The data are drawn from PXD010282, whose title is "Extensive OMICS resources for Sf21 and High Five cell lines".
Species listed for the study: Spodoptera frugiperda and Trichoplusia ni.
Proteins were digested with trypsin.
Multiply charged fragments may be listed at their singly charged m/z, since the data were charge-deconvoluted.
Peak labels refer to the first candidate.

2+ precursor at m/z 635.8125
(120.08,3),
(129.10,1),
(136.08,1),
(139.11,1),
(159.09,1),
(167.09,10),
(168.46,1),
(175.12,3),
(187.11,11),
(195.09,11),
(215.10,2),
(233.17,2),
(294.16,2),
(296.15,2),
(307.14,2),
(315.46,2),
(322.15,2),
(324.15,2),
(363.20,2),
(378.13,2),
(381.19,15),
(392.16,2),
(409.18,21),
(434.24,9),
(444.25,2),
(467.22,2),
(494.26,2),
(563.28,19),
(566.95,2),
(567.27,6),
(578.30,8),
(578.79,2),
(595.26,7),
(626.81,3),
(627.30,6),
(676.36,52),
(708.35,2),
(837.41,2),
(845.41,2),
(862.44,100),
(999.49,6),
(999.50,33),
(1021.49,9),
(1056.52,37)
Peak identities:
ion	m/z
y7+	862.44
y6+	676.36
y9+	1056.52
y8+	999.50
b4+	409.18
y5+	563.28
a4+	381.19
internal GH	195.09
a2+	187.11
internal GH-CO	167.09
y4+	434.24
y10++	578.30
b5+	595.26
precursor-NH3++	627.30
a5+	567.27
precursor-H2O++	626.81
y1+	175.12
internal HW	324.15
b2+	215.10
internal HW-CO	296.15
internal VGH	294.16
b6+	708.35
y7-NH3+	845.41
y3+	363.20
immonium W	159.09
Proposed sequence: DVGHWLEATSR
Confidence in the match: 99%
Mods: none | Theoretical neutral mass: 1269.6102 Da | Precursor error: +0.2 ppm | Bonds covered: 9 of 10 | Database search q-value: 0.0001 | Measured neutral mass: 1269.610 Da